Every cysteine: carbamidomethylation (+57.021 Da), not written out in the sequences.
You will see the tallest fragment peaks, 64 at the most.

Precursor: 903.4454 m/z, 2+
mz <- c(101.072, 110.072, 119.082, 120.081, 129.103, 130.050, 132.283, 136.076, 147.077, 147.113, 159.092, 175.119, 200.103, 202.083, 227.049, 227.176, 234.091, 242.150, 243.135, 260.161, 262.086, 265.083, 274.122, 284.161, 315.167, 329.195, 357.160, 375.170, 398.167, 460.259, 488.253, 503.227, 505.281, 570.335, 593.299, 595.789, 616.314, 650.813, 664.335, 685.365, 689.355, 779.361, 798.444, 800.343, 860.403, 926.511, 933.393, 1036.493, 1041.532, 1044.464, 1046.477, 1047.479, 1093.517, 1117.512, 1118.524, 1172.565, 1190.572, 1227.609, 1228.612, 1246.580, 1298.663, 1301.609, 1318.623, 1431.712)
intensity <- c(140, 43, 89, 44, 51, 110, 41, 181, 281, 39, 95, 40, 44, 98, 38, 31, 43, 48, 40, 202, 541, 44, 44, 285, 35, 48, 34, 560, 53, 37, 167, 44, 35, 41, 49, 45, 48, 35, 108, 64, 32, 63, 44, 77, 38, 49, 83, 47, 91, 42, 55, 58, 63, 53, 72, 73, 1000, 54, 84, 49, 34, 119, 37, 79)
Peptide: TCILQPGGSIDASDMLK, 0.99
PTMs: only the fixed ones | Formula: C75H128N20O27S2 | Precursor error: +3.5 ppm | Cleavages seen: 10 of 16 | Source protein: Thimet oligopeptidase-like (LOC116297513, A0A6P8HZ08) | Location: 629-645 | Order taken from the database: T1-C2, G8-I10, S13-L16
Fragment matches:
* 147.113 = y(1)
* 593.299 = y(5)
* 664.335 = y(6)
* 779.361 = y(7)
* 1036.493 = y(10)
* 1093.517 = y(11)
* 1190.572 = y(12)
* 595.789 = y(12)^2
* 1318.623 = y(13)
* 1431.712 = y(14)
* 262.086 = b(2)
* 375.170 = b(3)
* 488.253 = b(4)
* 616.314 = b(5)
* 129.103 = y(1)-H2O
* 1172.565 = y(12)-H2O
* 1301.609 = y(13)-NH3
* 650.813 = y(13)-H2O^2
* 357.160 = b(3)-H2O
* 234.091 = a(2)
* 460.259 = a(4)
* 202.083 = internal GGS
* 227.176 = internal IL
* 242.150 = internal LQ
* 274.122 = internal CI
* 315.167 = internal GGSI
* 101.072 = imm(Q)

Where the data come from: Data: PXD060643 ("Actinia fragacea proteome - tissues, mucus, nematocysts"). The sample analysed here came from Actinia fragacea. Conditions of this sample: extract: SDT buffer protein extract, trypsin digest. The digest was prepared with trypsin. Instrument = Q Exactive HF; fragmentation = HCD.